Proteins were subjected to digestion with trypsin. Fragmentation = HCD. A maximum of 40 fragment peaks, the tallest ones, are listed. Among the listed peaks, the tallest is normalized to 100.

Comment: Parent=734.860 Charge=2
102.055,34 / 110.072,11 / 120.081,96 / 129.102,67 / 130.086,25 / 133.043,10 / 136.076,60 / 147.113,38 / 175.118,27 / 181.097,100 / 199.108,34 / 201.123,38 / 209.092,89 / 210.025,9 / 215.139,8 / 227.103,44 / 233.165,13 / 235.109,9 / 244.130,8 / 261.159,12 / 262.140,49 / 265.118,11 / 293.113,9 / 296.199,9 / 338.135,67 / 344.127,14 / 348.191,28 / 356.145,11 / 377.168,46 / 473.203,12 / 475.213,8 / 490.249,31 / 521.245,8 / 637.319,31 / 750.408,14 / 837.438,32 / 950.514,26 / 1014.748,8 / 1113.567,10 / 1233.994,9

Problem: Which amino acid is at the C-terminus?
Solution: K, that is, lysine.

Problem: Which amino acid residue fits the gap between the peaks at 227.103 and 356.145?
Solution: The interval measures 129.042 and matches glutamate (E), residue mass 129.043.

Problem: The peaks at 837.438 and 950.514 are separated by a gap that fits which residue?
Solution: It works out to 113.076, which fits leucine or isoleucine (L/I) (residue mass 113.084).

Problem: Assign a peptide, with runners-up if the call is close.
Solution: [Acetyl]-SPEYLSLFIDDK
Estimated confidence: 90%

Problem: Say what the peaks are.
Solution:
- F immonium, 120.081
- b2-H2O, 209.092
- y1-H2O, 129.102
- b3-H2O, 338.135
- Y immonium, 136.076
- y2, 262.140
- y3, 377.168
- b2, 227.103
- LS internal, 201.123
- y1, 147.113
- a1, 102.055
- a2, 199.108
- y7, 837.438
- y4, 490.249
- y5, 637.319
- SLF internal, 348.191
- y8, 950.514
- y1-NH3, 130.086
- y6, 750.408
- LF-CO internal, 233.165
- LF internal, 261.159
- EY-CO internal, 265.118
- b3, 356.145
- y9, 1113.567
- EY internal, 293.113
- y2-H2O, 244.130

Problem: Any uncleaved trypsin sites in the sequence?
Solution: Missed sites: 0.

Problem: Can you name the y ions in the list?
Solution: y1, y2, y3, y4, y5, y6, y7, y8 and y9.